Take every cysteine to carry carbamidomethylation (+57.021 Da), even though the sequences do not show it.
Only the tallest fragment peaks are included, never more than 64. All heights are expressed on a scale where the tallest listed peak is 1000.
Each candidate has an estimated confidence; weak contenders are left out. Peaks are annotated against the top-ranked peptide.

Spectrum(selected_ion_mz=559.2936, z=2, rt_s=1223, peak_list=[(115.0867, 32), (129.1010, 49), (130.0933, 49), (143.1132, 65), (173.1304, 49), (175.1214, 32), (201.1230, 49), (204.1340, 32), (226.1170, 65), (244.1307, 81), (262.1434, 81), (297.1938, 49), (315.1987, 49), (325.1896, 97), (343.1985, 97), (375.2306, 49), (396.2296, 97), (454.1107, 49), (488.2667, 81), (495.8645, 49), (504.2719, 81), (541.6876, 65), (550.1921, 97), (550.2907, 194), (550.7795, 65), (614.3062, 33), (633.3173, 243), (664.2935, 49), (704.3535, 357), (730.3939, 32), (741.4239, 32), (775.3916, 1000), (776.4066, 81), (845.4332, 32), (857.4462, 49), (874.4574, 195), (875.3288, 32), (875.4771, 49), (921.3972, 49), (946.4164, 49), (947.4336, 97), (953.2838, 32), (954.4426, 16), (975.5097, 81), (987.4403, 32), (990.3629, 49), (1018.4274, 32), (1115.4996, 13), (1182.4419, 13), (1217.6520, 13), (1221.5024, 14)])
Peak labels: y(7)+ 775.3916 | y(6)+ 704.3535 | y(5)+ 633.3173 | y(8)+ 874.4574 | precursor-H2O++ 550.2907 | b(4)-H2O+ 325.1896 | b(4)+ 343.1985 | b(5)-H2O+ 396.2296 | b(3)+ 244.1307 | y(9)++ 488.2667 | y(4)+ 504.2719 | y(9)+ 975.5097 | b(3)-H2O+ 226.1170 | precursor-NH3++ 550.7795 | y(3)+ 375.2306 | internal-TV 201.1230 | a(4)+ 315.1987 | y(8)-NH3+ 857.4462 | b(7)+ 614.3062 | a(2)+ 115.0867 | y(1)+ 175.1214
Interpretation: AATVAAEEISR 99%
Elemental formula: C46H80N14O18; Monoisotopic mass: 1116.5775 Da; Precursor mass error: -4.3 ppm; Share of listed intensity explained: 69%; Cleavages seen: 8 of 10; Order taken from the database: I9-S10

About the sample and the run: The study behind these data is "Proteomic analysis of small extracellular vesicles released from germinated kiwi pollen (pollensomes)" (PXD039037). The biological material was derived from Actinidia chinensis. Conditions of this sample: material: extracellular vesicles from pollen; treatment: germinated pollen; medium: germination medium (10% sucrose, boric acid, calcium nitrate). Enzymatic digestion was performed using trypsin. MS used: TripleTOF 6600.